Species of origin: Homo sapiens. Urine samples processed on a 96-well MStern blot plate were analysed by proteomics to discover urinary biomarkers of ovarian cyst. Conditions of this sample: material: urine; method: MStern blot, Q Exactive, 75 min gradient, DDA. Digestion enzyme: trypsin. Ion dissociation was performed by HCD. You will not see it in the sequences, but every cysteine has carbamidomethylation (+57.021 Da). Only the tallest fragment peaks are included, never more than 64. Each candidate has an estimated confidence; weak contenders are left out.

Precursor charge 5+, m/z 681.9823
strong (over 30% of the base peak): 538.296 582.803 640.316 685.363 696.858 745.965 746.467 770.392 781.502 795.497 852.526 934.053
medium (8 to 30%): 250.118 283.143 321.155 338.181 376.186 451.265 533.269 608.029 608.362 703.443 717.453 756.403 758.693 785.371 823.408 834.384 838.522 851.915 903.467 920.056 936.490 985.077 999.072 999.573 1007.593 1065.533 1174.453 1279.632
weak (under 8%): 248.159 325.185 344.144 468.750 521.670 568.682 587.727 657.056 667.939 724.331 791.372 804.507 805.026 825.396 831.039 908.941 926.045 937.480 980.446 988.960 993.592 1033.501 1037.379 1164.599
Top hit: ALQVVRARKQIVAGVNYFLDVELGRTTCTK
Estimated probability: 90%
Elemental formula: C150H253N45O43S; Precursor error: +1.1 ppm; Intensity explained: 59%; Protein match: Cystatin-C (CST3, P01034); Residues: 72-101; Organism: Homo sapiens
Assigned peaks:
  248.159 y2
  344.144 int(DVE)
  376.186 int(FLD)
  468.750 y8++
  533.269 y9++
  568.682 b16+++
  582.803 y10++
  640.316 y11++
  696.858 y12++
  717.453 b13++
  745.965 b14++
  746.467 b14++ M+1
  770.392 y13++
  795.497 b15++
  823.408 y7
  852.526 b16++
  908.941 y15++
  934.053 b17++
  936.490 y8
  999.072 b18-NH3++
  999.573 b18-NH3++ M+1
  1007.593 b18++
  1065.533 y9
  1164.599 y10
  1279.632 y11